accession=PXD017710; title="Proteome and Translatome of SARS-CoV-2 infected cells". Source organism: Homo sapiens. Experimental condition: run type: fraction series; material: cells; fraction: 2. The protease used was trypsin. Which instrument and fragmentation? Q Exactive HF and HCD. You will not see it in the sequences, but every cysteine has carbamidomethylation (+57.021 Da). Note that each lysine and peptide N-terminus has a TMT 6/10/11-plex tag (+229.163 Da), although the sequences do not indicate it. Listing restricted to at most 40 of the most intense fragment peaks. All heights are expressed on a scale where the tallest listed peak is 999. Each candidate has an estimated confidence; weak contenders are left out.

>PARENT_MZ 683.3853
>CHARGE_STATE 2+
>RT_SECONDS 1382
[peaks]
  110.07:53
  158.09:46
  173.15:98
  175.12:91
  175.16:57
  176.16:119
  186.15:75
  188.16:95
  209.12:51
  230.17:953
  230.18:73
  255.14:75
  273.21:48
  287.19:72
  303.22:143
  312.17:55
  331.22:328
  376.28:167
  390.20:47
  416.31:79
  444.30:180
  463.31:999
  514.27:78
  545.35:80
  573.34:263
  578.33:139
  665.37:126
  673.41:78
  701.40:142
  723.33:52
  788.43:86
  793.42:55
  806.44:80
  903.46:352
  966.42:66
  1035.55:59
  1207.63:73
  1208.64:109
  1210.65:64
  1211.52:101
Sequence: TLEQSN[+0.9840]SK, very high
Modified residues: deamidation on N6
Formula: C52[13C]8H102N12[15N]2O21
Monoisotopic mass: 1364.7553 Da
Mass error: +0.5 ppm
Explained intensity: 72%
Cleavages seen: 7 of 7
Source protein: Keratin, type I cytoskeletal 20 (KRT20, P35900)
Protein positions: 90-97
Precursor neutral mass: 1364.756 Da
Stretches of unproven order: none
Annotated peaks: 463.31: y2 | 230.17: whole tag | 903.46: b6 | 331.22: b1 | 573.34: b3 | 444.30: b2 | 376.28: y1 | 303.22: a1 | 701.40: b4 | 578.33: y3 | 665.37: y4 | 788.43: b5 | 545.35: a3 | 416.31: a2 | 673.41: a4 | 1035.55: y7 | 793.42: y5